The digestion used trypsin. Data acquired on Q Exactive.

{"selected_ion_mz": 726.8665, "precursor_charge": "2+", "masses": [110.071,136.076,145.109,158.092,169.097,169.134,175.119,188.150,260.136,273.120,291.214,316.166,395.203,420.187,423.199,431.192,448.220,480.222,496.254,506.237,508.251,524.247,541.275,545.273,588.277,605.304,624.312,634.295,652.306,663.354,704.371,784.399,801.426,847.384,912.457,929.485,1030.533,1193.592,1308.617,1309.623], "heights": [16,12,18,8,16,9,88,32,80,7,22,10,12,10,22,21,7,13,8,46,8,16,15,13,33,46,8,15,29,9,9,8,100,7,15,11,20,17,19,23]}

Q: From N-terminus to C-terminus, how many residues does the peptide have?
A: 11 residues.

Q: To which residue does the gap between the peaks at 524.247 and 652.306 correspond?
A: The gap is 128.059, which matches glutamine (Q), residue mass 128.059.

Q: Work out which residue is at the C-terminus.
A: R, that is, arginine.

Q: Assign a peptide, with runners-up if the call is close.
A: [iTRAQ4plex]-DYTQPVPAFDR
Match probability: 0.99
Competing matches: nothing close

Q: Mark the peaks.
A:
  136.076 imm Y
  145.109 cleaved tag
  158.092 y1-NH3
  169.097 int(PA)
  175.119 y1
  260.136 b1
  273.120 y2-NH3
  316.166 int(PAF)
  395.203 a2
  420.187 y3-NH3
  423.199 b2
  431.192 int(PAFD)
  496.254 a3
  506.237 b3-H2O
  508.251 y4
  524.247 b3
  588.277 y5-NH3
  605.304 y5
  624.312 a4
  634.295 b4-H2O
  652.306 b4
  704.371 y6
  784.399 y7-NH3
  801.426 y7
  912.457 y8-NH3
  929.485 y8
  1030.533 y9
  1193.592 y10